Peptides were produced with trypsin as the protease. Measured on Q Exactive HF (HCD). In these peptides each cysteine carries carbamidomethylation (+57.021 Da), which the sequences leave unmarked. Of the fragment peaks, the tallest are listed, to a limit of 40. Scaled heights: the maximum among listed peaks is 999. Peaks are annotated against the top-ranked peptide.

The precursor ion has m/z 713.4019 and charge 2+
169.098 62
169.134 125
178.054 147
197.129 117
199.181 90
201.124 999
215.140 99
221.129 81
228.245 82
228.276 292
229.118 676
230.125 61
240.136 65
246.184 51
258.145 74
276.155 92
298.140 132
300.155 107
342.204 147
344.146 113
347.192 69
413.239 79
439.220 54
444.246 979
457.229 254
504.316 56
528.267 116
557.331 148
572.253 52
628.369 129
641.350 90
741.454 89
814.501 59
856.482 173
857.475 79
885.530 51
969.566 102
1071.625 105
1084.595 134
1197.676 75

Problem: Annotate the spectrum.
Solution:
y2+ 276.16
y3+ 347.19
y4+ 444.25
y5+ 557.33
y6+ 628.37
y7+ 741.45
y8+ 856.48
y9+ 969.57
y10+ 1084.60
y11+ 1197.68
b2+ 229.12
b3+ 342.20
b4+ 457.23
y2-H2O+ 258.15
b4-H2O+ 439.22
a2+ 201.12
internal-PA 169.10
internal-PAE 298.14
internal-DLA 300.16
internal-DLD 344.15
internal-LDLA 413.24

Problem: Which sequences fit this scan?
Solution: DILDLDLALPAEK
Confidence in the match: 90%

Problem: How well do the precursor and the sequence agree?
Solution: Compared with the calculated m/z (713.3954), the error amounts to +9.1 ppm.

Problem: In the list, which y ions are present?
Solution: y2, y3, y4, y5, y6, y7, y8, y9, y10 and y11.